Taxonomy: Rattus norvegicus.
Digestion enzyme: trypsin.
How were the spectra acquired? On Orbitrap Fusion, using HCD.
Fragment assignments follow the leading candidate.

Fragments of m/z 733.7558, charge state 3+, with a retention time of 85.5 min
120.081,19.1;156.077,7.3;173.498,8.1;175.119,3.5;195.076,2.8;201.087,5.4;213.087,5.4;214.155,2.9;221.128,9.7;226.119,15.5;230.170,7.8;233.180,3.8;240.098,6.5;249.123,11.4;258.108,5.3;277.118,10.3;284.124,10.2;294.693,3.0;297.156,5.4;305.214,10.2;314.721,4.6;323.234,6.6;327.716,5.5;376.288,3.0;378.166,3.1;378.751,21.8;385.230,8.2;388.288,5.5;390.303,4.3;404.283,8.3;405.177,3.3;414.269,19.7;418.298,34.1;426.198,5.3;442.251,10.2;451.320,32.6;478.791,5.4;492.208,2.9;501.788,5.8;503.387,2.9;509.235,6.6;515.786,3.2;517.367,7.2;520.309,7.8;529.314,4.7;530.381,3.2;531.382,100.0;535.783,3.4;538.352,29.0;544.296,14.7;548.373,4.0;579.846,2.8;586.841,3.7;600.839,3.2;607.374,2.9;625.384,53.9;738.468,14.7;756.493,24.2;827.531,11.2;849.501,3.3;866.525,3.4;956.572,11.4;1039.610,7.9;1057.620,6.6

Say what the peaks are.
y1	451.32
y2	538.35
y3	625.38
y4	738.47
y5	866.53
b1	418.30
b2	531.38
b4	756.49
b5	827.53
b6	956.57
b7	1057.62
y3-18	607.37
y5-17	849.50
b7-18	1039.61
a1	390.30
a2	503.39
int AE	201.09
int TF-28	221.13
int PQ	226.12
int EQ-18	240.10
int TF	249.12
int EQ	258.11
int FE	277.12
int PQA	297.16
int ETF	378.17
int FEQ	405.18
int PQAE	426.20
imm(F)	120.08
intact tag	305.21

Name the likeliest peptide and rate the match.
(+304.21)-LLPQAETFEQLSSK(+304.21)
Posterior probability: 99%
Other candidates: none close

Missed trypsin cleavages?
No missed sites.

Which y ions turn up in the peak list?
y1, y2, y3, y4 and y5.

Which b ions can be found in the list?
b1, b2, b4, b5, b6 and b7.